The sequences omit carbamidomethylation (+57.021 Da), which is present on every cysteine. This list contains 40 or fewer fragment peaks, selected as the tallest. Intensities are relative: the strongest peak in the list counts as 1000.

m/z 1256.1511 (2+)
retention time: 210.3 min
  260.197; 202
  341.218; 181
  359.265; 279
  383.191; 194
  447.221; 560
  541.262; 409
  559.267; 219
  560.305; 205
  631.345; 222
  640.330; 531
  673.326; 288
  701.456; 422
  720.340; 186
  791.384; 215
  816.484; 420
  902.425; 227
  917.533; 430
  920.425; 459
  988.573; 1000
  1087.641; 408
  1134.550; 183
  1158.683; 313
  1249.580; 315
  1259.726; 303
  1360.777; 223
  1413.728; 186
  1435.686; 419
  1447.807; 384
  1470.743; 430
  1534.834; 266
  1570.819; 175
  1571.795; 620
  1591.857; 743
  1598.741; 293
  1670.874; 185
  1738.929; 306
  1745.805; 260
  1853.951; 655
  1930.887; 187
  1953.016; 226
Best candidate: DLTAGTVDFGSSTTAVATN[Deamidated]GATIVLK [confident, 99%]
Mods: deamidation on N19; Elemental formula: C108H179N27O41; Backbone bonds with an ion: 16 of 25; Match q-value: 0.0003; Order taken from the database: D1-T6, G20-I23, L25-K26
Identified fragments: 260.197 -> y2; 359.265 -> y3; 383.191 -> b4-18; 541.262 -> b6-18; 559.267 -> b6; 640.330 -> b7-18; 701.456 -> y7; 816.484 -> y8; 902.425 -> b9-18; 917.533 -> y9; 920.425 -> b9; 988.573 -> y10; 1087.641 -> y11; 1158.683 -> y12; 1259.726 -> y13; 1360.777 -> y14; 1447.807 -> y15; 1534.834 -> y16; 1591.857 -> y17; 1738.929 -> y18; 1853.951 -> y19; 1953.016 -> y20

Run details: Experimental condition: organism: Synechococcus; treatment: cyanophage infection. Cleavage enzyme: trypsin. For these measurements the instrument was Q Exactive and fragmentation was done by HCD.